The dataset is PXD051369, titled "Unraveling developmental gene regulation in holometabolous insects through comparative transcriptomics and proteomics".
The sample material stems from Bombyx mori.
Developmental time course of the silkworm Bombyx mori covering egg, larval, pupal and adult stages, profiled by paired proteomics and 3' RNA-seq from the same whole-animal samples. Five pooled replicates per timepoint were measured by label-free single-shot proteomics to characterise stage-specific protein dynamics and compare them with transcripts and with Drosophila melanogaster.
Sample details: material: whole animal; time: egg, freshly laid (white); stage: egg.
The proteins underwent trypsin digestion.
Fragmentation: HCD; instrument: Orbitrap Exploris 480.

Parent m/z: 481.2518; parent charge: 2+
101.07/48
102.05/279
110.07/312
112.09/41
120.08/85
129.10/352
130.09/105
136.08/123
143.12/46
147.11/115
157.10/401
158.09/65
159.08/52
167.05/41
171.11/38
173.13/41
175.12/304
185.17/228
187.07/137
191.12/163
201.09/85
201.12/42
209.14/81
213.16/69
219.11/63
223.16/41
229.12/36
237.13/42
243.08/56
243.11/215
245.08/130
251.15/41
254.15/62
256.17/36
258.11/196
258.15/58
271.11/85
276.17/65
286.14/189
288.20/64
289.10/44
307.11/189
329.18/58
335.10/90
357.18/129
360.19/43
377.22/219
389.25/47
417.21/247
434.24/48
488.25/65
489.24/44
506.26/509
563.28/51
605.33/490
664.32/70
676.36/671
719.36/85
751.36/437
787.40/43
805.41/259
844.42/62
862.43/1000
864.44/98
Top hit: VGEAVETTR (confidence 0.99)
Mods: none
Elemental formula: C39H68N12O16
Theoretical neutral mass: 960.4876 Da
Error: +1.5 ppm
Bond coverage: 8 of 8
Precursor neutral mass: 960.489 Da
Fragment ions: 102.05 (imm(E)); 112.09 (imm(R-17)); 129.10 (a2); 143.12 (AV-28 internal); 157.10 (b2); 158.09 (y1-17); 159.08 (GE-28 internal); 171.11 (AV internal); 175.12 (y1); 187.07 (GE internal); 201.09 (EA internal); 201.12 (VE-28 internal); 229.12 (VE internal); 258.11 (GEA internal); 258.15 (a3); 276.17 (y2); 286.14 (b3); 329.18 (a4); 357.18 (b4); 360.19 (y3-17); 377.22 (y3); 488.25 (y4-18); 506.26 (y4); 605.33 (y5); 676.36 (y6); 805.41 (y7); 844.42 (y8-18); 862.43 (y8)